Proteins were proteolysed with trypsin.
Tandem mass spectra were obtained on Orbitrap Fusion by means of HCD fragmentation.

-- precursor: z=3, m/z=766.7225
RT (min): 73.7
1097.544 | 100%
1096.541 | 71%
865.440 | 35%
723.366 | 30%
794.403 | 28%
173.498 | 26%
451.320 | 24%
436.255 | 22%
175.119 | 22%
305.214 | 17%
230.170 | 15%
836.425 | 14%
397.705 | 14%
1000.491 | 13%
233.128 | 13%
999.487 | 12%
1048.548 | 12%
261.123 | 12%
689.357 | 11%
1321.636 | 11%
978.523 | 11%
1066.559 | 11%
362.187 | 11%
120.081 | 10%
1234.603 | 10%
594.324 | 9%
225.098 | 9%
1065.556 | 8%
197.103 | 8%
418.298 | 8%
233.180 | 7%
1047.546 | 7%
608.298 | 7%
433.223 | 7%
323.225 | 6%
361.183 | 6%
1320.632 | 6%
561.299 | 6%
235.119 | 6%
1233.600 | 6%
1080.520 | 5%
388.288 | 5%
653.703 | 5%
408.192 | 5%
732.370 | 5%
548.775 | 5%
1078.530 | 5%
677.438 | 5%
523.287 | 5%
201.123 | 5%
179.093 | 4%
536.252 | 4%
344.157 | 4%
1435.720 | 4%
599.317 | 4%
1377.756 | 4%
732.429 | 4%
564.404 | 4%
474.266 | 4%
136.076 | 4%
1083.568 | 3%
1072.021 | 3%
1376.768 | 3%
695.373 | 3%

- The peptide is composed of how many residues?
  18 residues.

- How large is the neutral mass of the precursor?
  Multiplying (m/z − 1.00728) by 3 gives a neutral mass of 2297.146 Da.

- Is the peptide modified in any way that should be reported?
  Yes; a TMTpro tag on the N-terminus.

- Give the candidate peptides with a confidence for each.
  [+304.2071]-MSAEAALSHPYFQSLGER
Probability: 0.99

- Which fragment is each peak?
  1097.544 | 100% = n/a
1096.541 | 71% = y9
865.440 | 35% = b6
723.366 | 30% = b4
794.403 | 28% = b5
173.498 | 26% = n/a
451.320 | 24% = n/a
436.255 | 22% = b1
175.119 | 22% = y1
305.214 | 17% = tag ion
230.170 | 15% = n/a
836.425 | 14% = y7
397.705 | 14% = n/a
1000.491 | 13% = y8 13C
233.128 | 13% = internal PY-CO
999.487 | 12% = y8
1048.548 | 12% = n/a
261.123 | 12% = internal PY
689.357 | 11% = y6
1321.636 | 11% = n/a
978.523 | 11% = b7
1066.559 | 11% = b8 13C
362.187 | 11% = n/a
120.081 | 10% = Imm-F
1234.603 | 10% = n/a
594.324 | 9% = b3
225.098 | 9% = internal SH
1065.556 | 8% = b8
197.103 | 8% = internal SH-CO
418.298 | 8% = n/a
233.180 | 7% = n/a
1047.546 | 7% = b8-H2O
608.298 | 7% = y10-H2O 2+
433.223 | 7% = n/a
323.225 | 6% = n/a
361.183 | 6% = y3
1320.632 | 6% = y11
561.299 | 6% = y5
235.119 | 6% = internal HP
1233.600 | 6% = y10
1080.520 | 5% = n/a
388.288 | 5% = n/a
653.703 | 5% = n/a
408.192 | 5% = internal PYF
732.370 | 5% = n/a
548.775 | 5% = y9 2+
1078.530 | 5% = y9-H2O
677.438 | 5% = n/a
523.287 | 5% = b2
201.123 | 5% = internal LS
179.093 | 4% = n/a
536.252 | 4% = internal PYFQ
344.157 | 4% = y3-NH3
1435.720 | 4% = n/a
599.317 | 4% = n/a
1377.756 | 4% = n/a
732.429 | 4% = n/a
564.404 | 4% = n/a
474.266 | 4% = y4
136.076 | 4% = Imm-Y
1083.568 | 3% = n/a
1072.021 | 3% = n/a
1376.768 | 3% = n/a
695.373 | 3% = a4

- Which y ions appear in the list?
  y1, y3, y4, y5, y6, y7, y8, y9, y10 and y11.

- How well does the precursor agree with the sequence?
  The calculated m/z equals 766.7218; accordingly, the error equals +0.9 ppm.

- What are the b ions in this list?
  b1, b2, b3, b4, b5, b6, b7 and b8.

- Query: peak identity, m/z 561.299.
  The peak at m/z 561.299 is y5: the last 5 residues (SLGER), charge 1+.